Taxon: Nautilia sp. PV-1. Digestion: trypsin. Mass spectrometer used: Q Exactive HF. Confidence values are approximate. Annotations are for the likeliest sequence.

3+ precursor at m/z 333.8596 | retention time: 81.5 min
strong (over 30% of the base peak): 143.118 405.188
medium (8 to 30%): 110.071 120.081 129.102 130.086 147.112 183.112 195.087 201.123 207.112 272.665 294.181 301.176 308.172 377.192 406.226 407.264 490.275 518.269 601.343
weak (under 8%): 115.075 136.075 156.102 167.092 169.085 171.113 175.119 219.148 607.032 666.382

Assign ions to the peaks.
- 147.112: y1
- 294.181: y2
- 407.264: y3
- 272.665: y4++
- 601.343: y5
- 301.176: y5++
- 171.113: b2
- 129.102: y1-H2O
- 130.086: y1-NH3
- 406.226: y7-H2O++
- 143.118: a2
- 167.092: internal-GH-CO
- 195.087: internal-GH
- 308.172: internal-GHI
- 110.071: imm H
- 120.081: imm F

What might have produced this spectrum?
GIEVGHIFK - 99%

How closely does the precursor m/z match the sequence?
Computed m/z 333.8589, giving +2.1 ppm error.